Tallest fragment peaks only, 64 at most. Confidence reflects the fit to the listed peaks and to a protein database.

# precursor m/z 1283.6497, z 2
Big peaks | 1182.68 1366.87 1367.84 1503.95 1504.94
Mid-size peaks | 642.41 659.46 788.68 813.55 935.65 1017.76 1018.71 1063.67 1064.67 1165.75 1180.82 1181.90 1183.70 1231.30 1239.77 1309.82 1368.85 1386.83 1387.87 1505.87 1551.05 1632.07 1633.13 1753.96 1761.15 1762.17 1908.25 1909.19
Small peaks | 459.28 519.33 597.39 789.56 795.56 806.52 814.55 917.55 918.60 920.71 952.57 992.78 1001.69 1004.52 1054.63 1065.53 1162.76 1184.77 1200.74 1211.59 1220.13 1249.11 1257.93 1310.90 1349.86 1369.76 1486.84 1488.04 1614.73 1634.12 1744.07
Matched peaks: 1503.95 (y13), 1504.94 (y13 isotope), 1366.87 (y12), 1367.84 (y12 isotope), 1182.68 (b9-H2O), 1632.07 (y14), 1180.82 (y10), 1633.13 (y14 isotope), 1017.76 (y9), 935.65 (b7), 1063.67 (b8), 1761.15 (y15), 1181.90 (y10 isotope), 1908.25 (y16), 1386.83 (b11), 1762.17 (y15 isotope), 1064.67 (b8 isotope), 813.55 (y7), 1387.87 (b11 isotope), 1239.77 (b10-H2O), 659.46 (b5), 642.41 (b5-NH3), 1309.82 (y11), 1909.19 (y16 isotope), 1753.96 (b14), 1018.71 (y9 isotope), 788.68 (b6-H2O), 814.55 (y7 isotope), 806.52 (b6), 917.55 (b7-H2O), 1349.86 (y12-NH3), 1200.74 (b9), 1310.90 (y11 isotope), 1486.84 (y13-NH3), 1744.07 (y15-NH3)
Call: KNC[+57.0215]E[+14.0157]LFEKHGEYGFQNALIVR
Probability: 25%
Close rivals: K[+14.0157]NC[+57.0215]ELFEKHGEYGFQNALIVR - 15%
Positional isomers that this scan does not fully resolve.
Neutral mass: 2565.285 Da

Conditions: Taxonomy: Ovis aries. Experimental condition: strain: Ile-de-France; material: granulosa cells from preovulatory follicles; fraction: gel band 2. The protein sample was treated with trypsin for digestion. Note that the instrument was LTQ Orbitrap Velos. Fragment masses are of low resolution, good to about 0.5 m/z.